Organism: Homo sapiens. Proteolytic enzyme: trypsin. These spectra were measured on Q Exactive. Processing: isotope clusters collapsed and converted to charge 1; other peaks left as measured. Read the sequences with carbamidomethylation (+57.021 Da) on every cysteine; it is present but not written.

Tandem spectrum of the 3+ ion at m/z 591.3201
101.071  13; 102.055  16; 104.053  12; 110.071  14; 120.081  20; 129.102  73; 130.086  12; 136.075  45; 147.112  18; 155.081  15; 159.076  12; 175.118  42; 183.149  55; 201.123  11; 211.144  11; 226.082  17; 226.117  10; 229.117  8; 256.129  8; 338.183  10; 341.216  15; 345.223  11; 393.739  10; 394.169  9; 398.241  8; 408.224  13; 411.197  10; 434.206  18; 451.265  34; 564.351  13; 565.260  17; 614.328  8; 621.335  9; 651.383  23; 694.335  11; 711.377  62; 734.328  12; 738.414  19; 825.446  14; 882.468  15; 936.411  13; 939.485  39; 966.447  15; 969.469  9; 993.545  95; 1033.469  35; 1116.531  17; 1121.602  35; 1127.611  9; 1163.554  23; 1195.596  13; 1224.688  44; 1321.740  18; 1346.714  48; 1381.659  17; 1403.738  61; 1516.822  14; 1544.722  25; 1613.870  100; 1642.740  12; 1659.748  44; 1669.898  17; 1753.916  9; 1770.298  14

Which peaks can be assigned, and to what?
175.118: y1; 345.223: y3; 614.328: y6; 711.377: y7; 993.545: y10; 1121.602: y12; 1346.714: y14; 1403.738: y15; 1516.822: y16; 1613.870: y17; 159.076: b2; 256.129: b3; 408.224: b5-H2O; 226.117: internal GAP; 101.071: Q immonium

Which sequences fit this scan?
TGPIGPQGAPGKPGPDGLR, probability 0.99

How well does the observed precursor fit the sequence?
Since the calculated m/z is 591.3198, the error works out to +0.4 ppm.

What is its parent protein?
Collagen alpha-1(V) chain (COL5A1, P20908), residues 1422 to 1440.

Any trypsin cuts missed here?
The peptide contains none.

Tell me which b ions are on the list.
b2 and b3.